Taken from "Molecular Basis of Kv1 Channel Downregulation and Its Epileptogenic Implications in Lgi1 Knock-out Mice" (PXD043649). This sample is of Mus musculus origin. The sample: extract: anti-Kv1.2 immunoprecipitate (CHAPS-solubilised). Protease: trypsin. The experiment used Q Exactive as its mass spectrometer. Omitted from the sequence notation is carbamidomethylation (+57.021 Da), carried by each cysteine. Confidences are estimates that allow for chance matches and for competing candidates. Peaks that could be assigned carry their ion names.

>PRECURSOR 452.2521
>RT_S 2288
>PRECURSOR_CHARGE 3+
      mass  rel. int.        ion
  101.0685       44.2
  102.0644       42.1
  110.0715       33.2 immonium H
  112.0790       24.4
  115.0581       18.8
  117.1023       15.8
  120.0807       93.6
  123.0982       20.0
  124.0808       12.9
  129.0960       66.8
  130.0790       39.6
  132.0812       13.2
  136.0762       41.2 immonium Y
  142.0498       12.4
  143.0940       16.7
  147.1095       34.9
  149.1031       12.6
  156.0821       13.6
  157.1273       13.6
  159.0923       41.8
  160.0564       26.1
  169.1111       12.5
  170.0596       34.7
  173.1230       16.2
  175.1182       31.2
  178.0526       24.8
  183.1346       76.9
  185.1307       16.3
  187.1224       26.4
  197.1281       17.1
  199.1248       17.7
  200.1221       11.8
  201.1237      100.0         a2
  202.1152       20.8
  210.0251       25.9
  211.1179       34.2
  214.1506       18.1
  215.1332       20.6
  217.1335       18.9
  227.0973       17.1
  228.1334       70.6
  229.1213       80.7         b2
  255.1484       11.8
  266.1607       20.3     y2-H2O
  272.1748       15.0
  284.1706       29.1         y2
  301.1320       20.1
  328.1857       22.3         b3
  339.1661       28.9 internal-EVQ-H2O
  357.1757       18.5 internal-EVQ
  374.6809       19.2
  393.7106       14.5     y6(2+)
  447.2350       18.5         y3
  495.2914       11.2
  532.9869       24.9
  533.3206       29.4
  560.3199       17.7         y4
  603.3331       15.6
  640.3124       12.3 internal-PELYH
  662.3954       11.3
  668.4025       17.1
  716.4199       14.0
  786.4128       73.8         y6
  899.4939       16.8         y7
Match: VEVQLPELYHK 99%
Modified residues: none
Chemical formula: C63H99N15O18
Calculated monoisotopic mass: 1353.7293 Da
Bonds covered: 7 of 10
Protein's organism: Mus musculus
Measured neutral mass: 1353.734 Da
Order not shown by the fragments: V1-E2, P6-E7, H10-K11